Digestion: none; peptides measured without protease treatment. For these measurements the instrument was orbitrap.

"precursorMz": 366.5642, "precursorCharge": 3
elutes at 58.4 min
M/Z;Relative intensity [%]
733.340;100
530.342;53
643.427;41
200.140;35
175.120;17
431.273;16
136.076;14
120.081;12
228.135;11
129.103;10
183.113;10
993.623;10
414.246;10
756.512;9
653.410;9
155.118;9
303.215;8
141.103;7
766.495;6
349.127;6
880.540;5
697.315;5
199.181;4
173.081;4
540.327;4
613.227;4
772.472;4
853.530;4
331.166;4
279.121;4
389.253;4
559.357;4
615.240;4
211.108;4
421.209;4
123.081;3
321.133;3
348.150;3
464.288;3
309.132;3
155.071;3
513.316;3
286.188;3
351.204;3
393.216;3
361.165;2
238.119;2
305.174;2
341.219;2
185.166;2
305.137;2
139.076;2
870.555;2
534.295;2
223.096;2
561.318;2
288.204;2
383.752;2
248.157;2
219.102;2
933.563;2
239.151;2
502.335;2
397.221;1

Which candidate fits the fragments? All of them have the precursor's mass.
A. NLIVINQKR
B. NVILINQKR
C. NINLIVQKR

NINLIVQKR, labeled C. Looking at matched b and y ions, we get 6 for A, 3 for B and 8 for C.

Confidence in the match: 99%
Annotation: y1 (175.120), a2 (200.140), b2-NH3 (211.108), b2 (228.135), y2-NH3 (286.188), y2 (303.215), int. INL (341.219), y3-NH3 (414.246), y3 (431.273), y4-NH3 (513.316), y4 (530.342), y5 (643.427), y6 (756.512), y7-NH3 (853.530), y7 (870.555)